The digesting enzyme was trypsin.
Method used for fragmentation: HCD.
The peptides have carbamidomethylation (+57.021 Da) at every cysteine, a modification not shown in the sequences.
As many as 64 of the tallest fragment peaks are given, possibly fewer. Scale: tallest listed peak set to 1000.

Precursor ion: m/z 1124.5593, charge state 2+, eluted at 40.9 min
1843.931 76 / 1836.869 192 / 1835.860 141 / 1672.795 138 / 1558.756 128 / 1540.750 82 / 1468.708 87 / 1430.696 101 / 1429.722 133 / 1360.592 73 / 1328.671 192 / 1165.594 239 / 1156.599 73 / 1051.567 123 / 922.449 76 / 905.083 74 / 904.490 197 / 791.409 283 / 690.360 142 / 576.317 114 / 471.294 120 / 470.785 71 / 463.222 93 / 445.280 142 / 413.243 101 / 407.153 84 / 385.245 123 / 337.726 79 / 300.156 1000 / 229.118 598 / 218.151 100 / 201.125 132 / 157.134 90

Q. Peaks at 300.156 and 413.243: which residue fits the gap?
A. The spacing of 113.087 matches leucine or isoleucine (L/I), whose residue mass is 113.084.

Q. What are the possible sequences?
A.
  VEAIYDQTYNFLTNMNLAK (0.99)

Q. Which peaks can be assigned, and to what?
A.
b3 300.156
b2 229.118
y7 791.409
y10 1165.594
y8 904.490
y11 1328.671
y15 isotope 1836.869
y6 690.360
y4 445.280
y15 1835.860
b14 1672.795
y12 1429.722
a2 201.125
b13 1558.756
a4 385.245
y9 1051.567
y5 576.317
b4 413.243
y2 218.151
internal-AIYD 463.222
b13-H2O 1540.750

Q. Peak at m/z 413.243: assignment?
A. The ion b4 gives the peak at m/z 413.243; it corresponds to the first 4 residues (VEAI), charge 1+.

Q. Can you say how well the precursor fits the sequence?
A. The calculated m/z comes out at 1124.5514, for an error of +7.1 ppm.

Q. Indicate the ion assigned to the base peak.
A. m/z 300.156 corresponds to b3, i.e. the first 3 residues (VEA), charge 1+.